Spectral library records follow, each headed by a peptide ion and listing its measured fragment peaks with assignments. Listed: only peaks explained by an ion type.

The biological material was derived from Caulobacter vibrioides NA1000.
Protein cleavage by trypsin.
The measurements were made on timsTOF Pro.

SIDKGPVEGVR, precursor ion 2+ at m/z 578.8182
316.148;1 [b3],
331.209;2 [y3],
460.245;2 [y4],
501.264;2 [b5],
656.371;12 [y6],
713.391;23 [y7],
841.490;5 [y8],
956.512;14 [y9],
1069.596;2 [y10],
1156.628;100 [precursor]
Chance of being right: 0.99

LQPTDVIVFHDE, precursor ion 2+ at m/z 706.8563
225.119;2 [b2-NH3],
242.148;5 [b2],
400.148;8 [y3],
413.199;2 [int(PTDV)],
526.283;5 [int(PTDVI)],
547.210;7 [y4],
577.275;2 [y10-H2O 2+],
625.354;2 [int(PTDVIV)],
646.282;3 [y5],
650.320;2 [y11 2+],
759.368;7 [y6],
858.427;1 [y7],
973.467;5 [y8],
1074.506;3 [y9],
1153.545;1 [y10-H2O],
1171.560;100 [y10],
1281.602;3 [y11-H2O]
Chance of being right: 0.99

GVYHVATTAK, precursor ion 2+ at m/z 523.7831
364.204;6 [y7 2+],
400.199;3 [int(VYH)],
409.217;2 [int(HVAT)],
420.242;11 [y4],
429.223;8 [a4],
457.217;10 [b4],
491.281;24 [y5],
495.265;8 [y9 2+],
556.286;16 [b5],
590.349;29 [y6],
627.325;7 [b6],
710.372;3 [b7-H2O],
727.405;16 [y7],
728.375;5 [b7],
811.409;6 [b8-H2O],
829.410;4 [b8],
882.441;3 [b9-H2O],
890.472;28 [y8],
1046.559;100 [precursor]
Chance of being right: 0.99

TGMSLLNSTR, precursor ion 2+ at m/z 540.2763
259.137;1 [y2-NH3],
272.101;1 [b3-H2O],
290.114;5 [b3],
349.150;1 [a4],
359.137;10 [b4-H2O],
363.196;9 [y3],
377.145;5 [b4],
387.212;2 [y7-NH3 2+],
389.184;2 [int(GMSL)],
459.227;1 [y4-H2O],
460.212;5 [y4-NH3],
461.237;7 [y8 2+],
472.222;5 [b5-H2O],
477.239;43 [y4],
490.227;4 [b5],
585.305;2 [b6-H2O],
590.323;86 [y5],
686.373;3 [y6-NH3],
703.406;49 [y6],
772.425;10 [y7-H2O],
790.440;100 [y7],
903.466;4 [y8-H2O],
921.477;21 [y8],
960.484;3 [y9-H2O],
978.502;11 [y9]
Chance of being right: 0.99